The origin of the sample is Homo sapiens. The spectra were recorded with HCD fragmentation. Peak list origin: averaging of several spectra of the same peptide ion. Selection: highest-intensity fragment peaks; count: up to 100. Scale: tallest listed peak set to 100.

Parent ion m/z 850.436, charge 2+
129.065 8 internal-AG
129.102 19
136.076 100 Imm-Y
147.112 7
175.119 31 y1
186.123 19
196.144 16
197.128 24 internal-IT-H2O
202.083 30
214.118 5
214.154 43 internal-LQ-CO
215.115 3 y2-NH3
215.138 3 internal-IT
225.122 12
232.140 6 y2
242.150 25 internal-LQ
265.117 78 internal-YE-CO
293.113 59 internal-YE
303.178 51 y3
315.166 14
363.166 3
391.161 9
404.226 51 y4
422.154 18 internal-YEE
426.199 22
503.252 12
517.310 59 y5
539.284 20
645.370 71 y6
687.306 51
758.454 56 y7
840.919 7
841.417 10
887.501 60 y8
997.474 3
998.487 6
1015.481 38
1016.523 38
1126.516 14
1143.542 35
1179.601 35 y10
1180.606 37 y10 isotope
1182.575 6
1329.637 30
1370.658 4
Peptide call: YQTKYEELQITAGR
Estimated confidence: 0.95
Calculated monoisotopic mass: 1698.8577 Da
Explained intensity: 66%
Cleavages seen: 9 of 13
Protein match: Keratin, type II cytoskeletal 6B (KRT6B, P04259)
Residues: 356-369
Protein's organism: Homo sapiens
Residues whose order the peaks leave open: Y1-K4, Y5-E6